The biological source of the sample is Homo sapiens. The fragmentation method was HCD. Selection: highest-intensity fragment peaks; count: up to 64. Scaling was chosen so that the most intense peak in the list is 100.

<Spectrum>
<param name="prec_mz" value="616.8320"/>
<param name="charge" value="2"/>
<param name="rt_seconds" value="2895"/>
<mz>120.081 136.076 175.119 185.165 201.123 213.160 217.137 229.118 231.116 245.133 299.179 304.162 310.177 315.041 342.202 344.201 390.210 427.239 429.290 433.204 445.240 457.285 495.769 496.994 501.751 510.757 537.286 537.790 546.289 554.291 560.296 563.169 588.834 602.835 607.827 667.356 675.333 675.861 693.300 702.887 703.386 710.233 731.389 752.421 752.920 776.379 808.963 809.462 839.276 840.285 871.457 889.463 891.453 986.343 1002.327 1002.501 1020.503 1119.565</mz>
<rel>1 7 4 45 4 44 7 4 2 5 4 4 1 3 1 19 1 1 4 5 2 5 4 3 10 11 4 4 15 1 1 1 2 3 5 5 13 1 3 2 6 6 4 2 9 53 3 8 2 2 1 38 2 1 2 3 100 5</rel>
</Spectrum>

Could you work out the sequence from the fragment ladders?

Taking the precursor at m/z 616.8320 with its charge of 2+, we get a neutral mass of 1231.649 Da.

The y series goes from the C-terminus, and its starting value is water plus a proton (19.018):
y1 175.119: +156.101 = R
y2 304.162: +129.043 = E
y3 433.204: +129.042 = E
y4 546.289: +113.085 = L/I
y5 675.333: +129.044 = E
y6 776.379: +101.046 = T
y7 889.463: +113.084 = L/I
y8 1020.503: +131.040 = M
y9 1119.565: +99.062 = V
Intact peptide (MH+) less the final y ion: 113.09 = L/I

Stepping through the b ions from the N-terminus, beginning from a proton (1.007):
b2 213.160: +212.153 = a gap that fits L/I + V (order open)
b3 344.201: +131.041 = M
b4 457.285: +113.084 = L/I

Match = IVMLTELEER, mass (calc.) = 1231.648 Da. The ladders do not distinguish L from I.

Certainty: 99%
Peak labels: 175.12 = y_1, 304.16 = y_2, 433.20 = y_3, 546.29 = y_4, 675.33 = y_5, 776.38 = y_6, 889.46 = y_7, 445.24 = y_7²⁺, 1020.50 = y_8, 510.76 = y_8²⁺, 1119.57 = y_9, 560.30 = y_9²⁺, 213.16 = b_2, 344.20 = b_3, 457.29 = b_4, 871.46 = y_7-H2O, 1002.50 = y_8-H2O, 501.75 = y_8-H2O²⁺, 185.17 = a_2, 429.29 = a_4, 607.83 = precursor-H2O²⁺, 217.14 = internal ML-CO, 231.12 = internal VM, 245.13 = internal ML